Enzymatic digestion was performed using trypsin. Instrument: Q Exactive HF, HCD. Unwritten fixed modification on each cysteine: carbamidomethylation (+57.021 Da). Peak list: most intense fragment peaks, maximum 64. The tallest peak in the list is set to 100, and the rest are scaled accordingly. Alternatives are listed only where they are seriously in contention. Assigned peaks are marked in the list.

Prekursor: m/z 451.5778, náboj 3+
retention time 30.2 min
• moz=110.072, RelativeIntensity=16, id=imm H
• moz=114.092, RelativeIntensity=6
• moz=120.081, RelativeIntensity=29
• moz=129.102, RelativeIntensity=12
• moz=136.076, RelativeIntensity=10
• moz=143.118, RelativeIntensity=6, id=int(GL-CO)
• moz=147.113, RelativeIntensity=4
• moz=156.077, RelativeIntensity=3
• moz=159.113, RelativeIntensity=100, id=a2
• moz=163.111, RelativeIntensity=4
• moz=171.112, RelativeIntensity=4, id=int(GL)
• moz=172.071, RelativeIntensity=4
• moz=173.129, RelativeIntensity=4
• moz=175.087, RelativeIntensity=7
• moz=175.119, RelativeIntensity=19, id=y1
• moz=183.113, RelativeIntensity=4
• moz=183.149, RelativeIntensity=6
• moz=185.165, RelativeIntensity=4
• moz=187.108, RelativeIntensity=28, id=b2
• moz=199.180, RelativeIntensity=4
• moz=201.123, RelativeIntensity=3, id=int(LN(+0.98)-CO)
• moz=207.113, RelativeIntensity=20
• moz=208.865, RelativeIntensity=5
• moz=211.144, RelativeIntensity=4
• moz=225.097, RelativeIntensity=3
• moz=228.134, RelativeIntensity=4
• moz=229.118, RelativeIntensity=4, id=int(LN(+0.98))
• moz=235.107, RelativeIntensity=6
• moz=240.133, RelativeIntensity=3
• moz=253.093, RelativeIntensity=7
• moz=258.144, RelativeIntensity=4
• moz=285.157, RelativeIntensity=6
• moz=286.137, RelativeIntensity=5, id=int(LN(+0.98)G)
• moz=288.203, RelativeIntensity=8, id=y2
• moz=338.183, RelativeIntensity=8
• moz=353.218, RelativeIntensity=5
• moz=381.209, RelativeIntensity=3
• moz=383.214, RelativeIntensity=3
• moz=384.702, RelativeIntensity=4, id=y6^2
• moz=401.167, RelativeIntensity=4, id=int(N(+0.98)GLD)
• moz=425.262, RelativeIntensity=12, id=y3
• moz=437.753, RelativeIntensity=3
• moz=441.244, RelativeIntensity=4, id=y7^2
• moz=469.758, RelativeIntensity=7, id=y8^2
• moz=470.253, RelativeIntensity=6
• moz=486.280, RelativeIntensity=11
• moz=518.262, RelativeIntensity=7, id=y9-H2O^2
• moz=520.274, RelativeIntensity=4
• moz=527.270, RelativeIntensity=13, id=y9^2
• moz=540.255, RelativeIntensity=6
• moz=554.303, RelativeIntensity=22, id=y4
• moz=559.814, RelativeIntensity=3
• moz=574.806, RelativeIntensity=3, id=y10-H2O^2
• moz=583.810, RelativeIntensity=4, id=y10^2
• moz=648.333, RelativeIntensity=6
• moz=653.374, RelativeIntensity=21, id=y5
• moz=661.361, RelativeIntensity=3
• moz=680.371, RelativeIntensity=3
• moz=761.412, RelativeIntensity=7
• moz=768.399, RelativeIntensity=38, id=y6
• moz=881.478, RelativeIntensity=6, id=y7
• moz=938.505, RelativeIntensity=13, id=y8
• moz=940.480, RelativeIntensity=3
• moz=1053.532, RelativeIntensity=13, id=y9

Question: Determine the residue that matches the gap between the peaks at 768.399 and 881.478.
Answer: The spacing comes out at 113.079. That corresponds to leucine or isoleucine (L/I), residue mass 113.084.

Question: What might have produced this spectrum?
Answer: SVLN(+0.98)GLDVEHIR, probability 99%

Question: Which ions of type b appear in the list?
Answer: b2.

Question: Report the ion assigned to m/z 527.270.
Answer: The identity of the m/z 527.270 peak is y9^2: the last 9 residues (NGLDVEHIR), charge 2+.